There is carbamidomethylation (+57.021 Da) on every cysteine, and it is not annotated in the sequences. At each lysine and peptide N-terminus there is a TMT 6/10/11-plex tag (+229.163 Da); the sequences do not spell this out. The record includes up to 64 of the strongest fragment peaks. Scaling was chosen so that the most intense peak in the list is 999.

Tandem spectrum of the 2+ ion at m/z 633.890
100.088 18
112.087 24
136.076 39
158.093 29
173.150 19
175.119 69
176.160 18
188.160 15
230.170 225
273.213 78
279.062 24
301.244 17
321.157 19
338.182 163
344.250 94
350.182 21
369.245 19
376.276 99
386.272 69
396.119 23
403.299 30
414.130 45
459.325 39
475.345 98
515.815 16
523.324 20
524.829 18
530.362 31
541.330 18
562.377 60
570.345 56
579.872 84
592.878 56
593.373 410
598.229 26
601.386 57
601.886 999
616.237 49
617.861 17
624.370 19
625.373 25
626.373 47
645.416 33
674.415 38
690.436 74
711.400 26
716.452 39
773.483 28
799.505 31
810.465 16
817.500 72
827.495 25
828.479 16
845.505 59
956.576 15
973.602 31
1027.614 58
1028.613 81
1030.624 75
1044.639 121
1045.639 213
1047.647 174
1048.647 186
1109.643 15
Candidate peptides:
#1 RTAM[+15.9949]SVK (70%)
Neutral mass: 1265.765 Da
Interpreted peaks:
imm(R-NH3) 112.087
tag ion 230.170
y1 376.276
b1 386.272
a2 459.325
y2 475.345
a3 530.362
b3-NH3 541.330
y3 562.377
parent-CH4SO(2+) 601.886
parent-NH3(2+) 625.373
y4-CH4SO 645.416
y5-CH4SO 716.452
y6-CH4SO 817.500
b6-CH4SO 827.495

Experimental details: This sample is of Mus musculus origin. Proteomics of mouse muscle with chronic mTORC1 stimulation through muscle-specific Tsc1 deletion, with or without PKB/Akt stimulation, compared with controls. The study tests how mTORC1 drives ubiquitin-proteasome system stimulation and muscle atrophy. Recorded for this sample: material: skeletal muscle. Proteolytic enzyme: trypsin. Instrument of acquisition: Q Exactive HF.